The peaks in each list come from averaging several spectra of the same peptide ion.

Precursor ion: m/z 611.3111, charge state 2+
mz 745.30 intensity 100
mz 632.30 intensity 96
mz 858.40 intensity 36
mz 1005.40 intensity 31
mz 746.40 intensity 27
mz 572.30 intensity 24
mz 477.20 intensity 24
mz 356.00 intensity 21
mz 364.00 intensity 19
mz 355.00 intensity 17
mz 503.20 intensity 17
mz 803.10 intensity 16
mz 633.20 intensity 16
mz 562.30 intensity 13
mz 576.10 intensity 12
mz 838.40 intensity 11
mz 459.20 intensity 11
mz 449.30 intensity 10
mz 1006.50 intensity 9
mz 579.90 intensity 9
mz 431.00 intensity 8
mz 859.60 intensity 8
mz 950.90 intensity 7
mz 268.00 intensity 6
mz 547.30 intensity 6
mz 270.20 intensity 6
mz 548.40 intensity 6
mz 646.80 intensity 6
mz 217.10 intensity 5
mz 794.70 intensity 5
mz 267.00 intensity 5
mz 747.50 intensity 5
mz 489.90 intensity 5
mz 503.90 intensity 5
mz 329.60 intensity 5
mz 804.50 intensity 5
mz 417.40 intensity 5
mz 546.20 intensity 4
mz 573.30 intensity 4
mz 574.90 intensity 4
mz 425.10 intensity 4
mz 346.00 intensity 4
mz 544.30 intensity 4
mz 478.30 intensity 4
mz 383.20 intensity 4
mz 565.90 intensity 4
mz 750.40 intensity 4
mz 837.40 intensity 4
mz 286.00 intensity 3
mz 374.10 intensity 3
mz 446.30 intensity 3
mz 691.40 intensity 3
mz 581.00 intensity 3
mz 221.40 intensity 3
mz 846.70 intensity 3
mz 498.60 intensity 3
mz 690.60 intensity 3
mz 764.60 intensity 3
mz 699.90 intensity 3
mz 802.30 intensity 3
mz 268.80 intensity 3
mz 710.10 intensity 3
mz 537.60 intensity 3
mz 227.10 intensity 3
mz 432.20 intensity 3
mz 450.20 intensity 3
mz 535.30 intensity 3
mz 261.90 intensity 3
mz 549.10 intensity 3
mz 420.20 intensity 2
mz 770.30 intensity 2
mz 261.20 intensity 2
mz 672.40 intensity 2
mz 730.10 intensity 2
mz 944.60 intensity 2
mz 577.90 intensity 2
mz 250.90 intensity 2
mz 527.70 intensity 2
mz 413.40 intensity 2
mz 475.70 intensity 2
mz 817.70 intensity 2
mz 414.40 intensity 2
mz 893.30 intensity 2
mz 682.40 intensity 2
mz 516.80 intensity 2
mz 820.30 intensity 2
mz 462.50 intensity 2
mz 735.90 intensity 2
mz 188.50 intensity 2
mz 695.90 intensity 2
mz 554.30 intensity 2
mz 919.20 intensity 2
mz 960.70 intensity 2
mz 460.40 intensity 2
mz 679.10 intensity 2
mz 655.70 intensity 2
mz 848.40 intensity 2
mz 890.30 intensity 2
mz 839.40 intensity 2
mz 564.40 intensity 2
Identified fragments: b2 217.10, b3-H2O 346.00, b3 364.00, y3 420.20, a4 449.30, b4-H2O 459.20, b4-H2O isotope 460.40, b4 477.20, b4 isotope 478.30, y8²⁺ 503.20, y4 535.30, a5 562.30, b5-H2O 572.30, b5-H2O isotope 573.30, y5 632.30, y5 isotope 633.20, y6 745.30, y6 isotope 746.40, b7 802.30, y7 858.40, y7 isotope 859.60, y8 1005.40, y8 isotope 1006.50
Candidate: TDFILPDSWK
ID confidence: 0.99
Modifications: none
Molecular formula: C58H84N12O17
Intensity explained: 60%
Bonds covered: 6 of 9
Protein match: Alpha-mannosidase (ams1, Q9UT61)
Protein positions: 151-160

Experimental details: Material from Schizosaccharomyces pombe was analysed. Ion dissociation was performed by CID. Fragment tolerance: 0.5 m/z.